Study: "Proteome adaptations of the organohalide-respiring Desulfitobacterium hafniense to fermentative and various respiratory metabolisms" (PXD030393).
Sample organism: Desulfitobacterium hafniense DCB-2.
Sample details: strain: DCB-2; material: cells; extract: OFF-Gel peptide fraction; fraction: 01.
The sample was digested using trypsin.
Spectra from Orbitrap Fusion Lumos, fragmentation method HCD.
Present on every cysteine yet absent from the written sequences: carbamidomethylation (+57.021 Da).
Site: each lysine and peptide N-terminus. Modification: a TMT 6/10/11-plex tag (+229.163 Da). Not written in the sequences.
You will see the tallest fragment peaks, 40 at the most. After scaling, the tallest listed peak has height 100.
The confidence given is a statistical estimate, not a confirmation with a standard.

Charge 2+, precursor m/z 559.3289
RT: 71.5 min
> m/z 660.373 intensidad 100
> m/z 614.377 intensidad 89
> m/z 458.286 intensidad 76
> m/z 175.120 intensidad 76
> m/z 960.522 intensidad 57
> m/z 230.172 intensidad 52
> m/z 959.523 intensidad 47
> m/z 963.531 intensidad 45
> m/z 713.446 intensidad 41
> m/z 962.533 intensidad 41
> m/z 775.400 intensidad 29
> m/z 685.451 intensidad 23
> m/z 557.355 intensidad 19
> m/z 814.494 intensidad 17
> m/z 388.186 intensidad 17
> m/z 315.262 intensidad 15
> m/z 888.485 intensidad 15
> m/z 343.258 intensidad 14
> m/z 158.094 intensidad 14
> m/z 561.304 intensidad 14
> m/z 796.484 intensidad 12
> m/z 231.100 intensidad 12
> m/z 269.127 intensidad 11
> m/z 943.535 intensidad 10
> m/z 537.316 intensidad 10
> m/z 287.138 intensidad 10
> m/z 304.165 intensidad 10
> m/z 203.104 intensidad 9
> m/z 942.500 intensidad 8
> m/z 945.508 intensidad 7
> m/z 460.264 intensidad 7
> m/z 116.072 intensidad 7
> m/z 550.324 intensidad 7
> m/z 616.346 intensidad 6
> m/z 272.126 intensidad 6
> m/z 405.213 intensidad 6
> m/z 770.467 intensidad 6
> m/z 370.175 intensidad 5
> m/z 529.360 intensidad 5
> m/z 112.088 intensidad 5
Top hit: LDVGVTER (99%)
Elemental formula: C45[13C]4H85N12[15N]O16
Matched intensity: 72%
Bond coverage: 7 of 7
Taxon: Desulfitobacterium hafniense
Order not shown by the fragments: none
Peak annotations:
immonium R-NH3 112.088
y1-NH3+ 158.094
y1+ 175.120
internal TE-CO 203.104
cleaved tag 230.172
internal TE 231.100
internal DVG 272.126
y2-NH3+ 287.138
y2+ 304.165
a1+ 315.262
b1+ 343.258
y3-NH3+ 388.186
y3+ 405.213
b2+ 458.286
a3+ 529.360
prec-H2O++ 550.324
b3+ 557.355
y5+ 561.304
b4+ 614.377
y6+ 660.373
a5+ 685.451
b5+ 713.446
y7+ 775.400
b6-H2O+ 796.484
b6+ 814.494
b7+ 943.535